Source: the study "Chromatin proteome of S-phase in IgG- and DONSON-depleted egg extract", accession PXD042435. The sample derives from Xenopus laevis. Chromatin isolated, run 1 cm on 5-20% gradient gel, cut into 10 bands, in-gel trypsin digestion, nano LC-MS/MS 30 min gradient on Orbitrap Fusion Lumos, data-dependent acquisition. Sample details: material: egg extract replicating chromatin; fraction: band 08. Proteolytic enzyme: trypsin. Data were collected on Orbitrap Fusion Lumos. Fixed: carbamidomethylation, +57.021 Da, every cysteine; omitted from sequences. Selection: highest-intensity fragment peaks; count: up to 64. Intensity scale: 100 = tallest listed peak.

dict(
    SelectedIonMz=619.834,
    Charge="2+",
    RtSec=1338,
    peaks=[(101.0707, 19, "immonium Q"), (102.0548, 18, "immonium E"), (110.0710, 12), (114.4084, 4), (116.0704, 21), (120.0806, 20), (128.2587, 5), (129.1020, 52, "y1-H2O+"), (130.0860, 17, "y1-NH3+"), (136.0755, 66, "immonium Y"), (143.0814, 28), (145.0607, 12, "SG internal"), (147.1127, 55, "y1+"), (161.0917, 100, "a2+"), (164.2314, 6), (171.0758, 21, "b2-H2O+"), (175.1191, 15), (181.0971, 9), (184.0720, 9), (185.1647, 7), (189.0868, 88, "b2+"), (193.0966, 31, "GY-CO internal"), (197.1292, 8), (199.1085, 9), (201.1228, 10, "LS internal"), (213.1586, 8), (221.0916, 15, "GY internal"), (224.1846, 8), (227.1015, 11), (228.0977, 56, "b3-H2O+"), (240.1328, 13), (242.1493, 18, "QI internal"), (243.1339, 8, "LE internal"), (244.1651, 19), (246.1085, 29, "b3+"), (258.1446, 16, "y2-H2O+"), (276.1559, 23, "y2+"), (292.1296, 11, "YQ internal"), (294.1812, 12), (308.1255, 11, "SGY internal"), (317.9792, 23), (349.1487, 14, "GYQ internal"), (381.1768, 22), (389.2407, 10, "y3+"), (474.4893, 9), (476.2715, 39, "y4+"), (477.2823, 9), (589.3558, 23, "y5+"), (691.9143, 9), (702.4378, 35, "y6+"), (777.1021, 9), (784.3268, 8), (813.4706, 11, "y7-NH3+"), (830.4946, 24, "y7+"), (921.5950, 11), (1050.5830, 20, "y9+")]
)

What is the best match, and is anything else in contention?
TSGYQILSLEK
Probability: 99%

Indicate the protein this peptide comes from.
BTB domain-containing protein (XELAEV_18018540mg, A0A974HU26), residues 602 to 612 (shared; other genes: 1).

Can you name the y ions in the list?
y1, y2, y3, y4, y5, y6, y7 and y9.

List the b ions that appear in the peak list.
b2 and b3.